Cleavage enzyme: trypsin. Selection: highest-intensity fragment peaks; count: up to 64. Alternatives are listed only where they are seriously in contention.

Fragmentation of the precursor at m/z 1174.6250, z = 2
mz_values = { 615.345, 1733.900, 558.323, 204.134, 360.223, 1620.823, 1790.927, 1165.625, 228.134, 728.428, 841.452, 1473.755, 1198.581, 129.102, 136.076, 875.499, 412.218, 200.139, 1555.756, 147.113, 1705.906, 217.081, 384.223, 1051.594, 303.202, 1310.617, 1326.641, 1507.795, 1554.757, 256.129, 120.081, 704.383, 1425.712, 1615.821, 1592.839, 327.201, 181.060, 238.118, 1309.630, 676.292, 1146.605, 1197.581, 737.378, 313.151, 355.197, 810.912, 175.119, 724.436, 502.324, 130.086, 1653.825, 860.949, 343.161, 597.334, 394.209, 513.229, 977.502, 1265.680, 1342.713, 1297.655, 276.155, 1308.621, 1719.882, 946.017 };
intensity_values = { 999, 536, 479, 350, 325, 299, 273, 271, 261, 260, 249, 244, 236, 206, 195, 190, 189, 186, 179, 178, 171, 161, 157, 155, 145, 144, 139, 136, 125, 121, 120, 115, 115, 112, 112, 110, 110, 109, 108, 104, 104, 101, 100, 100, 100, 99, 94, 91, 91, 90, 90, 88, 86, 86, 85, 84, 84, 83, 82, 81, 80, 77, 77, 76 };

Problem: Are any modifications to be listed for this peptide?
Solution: No.

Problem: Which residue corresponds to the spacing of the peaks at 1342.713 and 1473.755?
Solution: Taking the difference yields 131.042, in agreement with methionine (M), residue mass 131.040.

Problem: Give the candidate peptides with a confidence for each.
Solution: AGLSELNRPIGSFMFLGPTGVGK
Estimated confidence: almost certain, 99%
Also possible: none close

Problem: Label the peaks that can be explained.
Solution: 120.081 [imm. F] | 129.102 [y1-H2O+] | 130.086 [y1-NH3+] | 147.113 [y1+] | 200.139 [internal LN-CO] | 204.134 [y2+] | 217.081 [internal SE] | 228.134 [internal LN] | 238.118 [internal GPT-H2O] | 256.129 [internal GPT] | 303.202 [y3+] | 313.151 [internal GPTG] | 355.197 [internal PIGS] | 360.223 [y4+] | 412.218 [internal PTGVG] | 558.323 [y6+] | 597.334 [y7-H2O+] | 615.345 [y7+] | 728.428 [y8+] | 737.378 [b14++] | 810.912 [b15++] | 841.452 [b8+] | 875.499 [y9+] | 946.017 [y18++] | 1051.594 [b10+] | 1165.625 [precursor-H2O++] | 1297.655 [y13+] | 1342.713 [b13+] | 1473.755 [b14+] | 1507.795 [y15+] | 1620.823 [b15+] | 1705.906 [a16+] | 1733.900 [b16+] | 1790.927 [b17+]

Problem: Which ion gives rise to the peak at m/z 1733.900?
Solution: The m/z 1733.900 peak is b16+, meaning the first 16 residues (AGLSELNRPIGSFMFL), charge 1+.

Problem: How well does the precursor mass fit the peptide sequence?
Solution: The m/z calculates to 1174.6252, so the error is -0.2 ppm.

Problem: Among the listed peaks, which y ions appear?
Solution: y1, y2, y3, y4, y6, y7, y8, y9, y13, y15 and y18.

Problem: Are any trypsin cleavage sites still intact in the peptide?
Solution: Zero.